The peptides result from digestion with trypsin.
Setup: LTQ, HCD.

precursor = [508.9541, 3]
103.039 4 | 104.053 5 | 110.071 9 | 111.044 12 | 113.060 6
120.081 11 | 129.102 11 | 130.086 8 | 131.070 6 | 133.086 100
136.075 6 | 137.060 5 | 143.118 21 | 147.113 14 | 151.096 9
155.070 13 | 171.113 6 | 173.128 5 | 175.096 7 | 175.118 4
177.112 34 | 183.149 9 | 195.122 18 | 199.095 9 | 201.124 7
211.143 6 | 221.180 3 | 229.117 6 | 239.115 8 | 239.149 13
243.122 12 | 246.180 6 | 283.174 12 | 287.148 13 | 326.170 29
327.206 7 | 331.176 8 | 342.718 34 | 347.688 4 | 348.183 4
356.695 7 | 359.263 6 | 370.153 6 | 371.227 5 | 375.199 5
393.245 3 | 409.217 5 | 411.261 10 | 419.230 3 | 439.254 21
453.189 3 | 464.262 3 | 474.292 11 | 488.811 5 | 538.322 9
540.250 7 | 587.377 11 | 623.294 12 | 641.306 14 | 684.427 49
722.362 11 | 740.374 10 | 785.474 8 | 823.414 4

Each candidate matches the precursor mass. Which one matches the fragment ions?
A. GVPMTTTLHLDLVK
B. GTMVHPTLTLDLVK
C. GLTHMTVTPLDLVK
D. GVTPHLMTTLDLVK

Best fit: C
Number of matched b and y ions: 5 for A, 6 for B, 13 for C and 5 for D.

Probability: 99%
Ions assigned:
104.053 → imm. M
110.071 → imm. H
129.102 → y1-H2O
130.086 → y1-NH3
143.118 → a2
147.113 → y1
171.113 → b2
246.180 → y2
326.170 → internal PLD
342.718 → y6^2
359.263 → y3
370.153 → internal THM
393.245 → y7^2
409.217 → b4
411.261 → internal VTPL
439.254 → internal PLDL
474.292 → y4
538.322 → internal PLDLV
587.377 → y5
623.294 → b6-H2O
641.306 → b6
684.427 → y6
722.362 → b7-H2O
740.374 → b7
785.474 → y7
823.414 → b8-H2O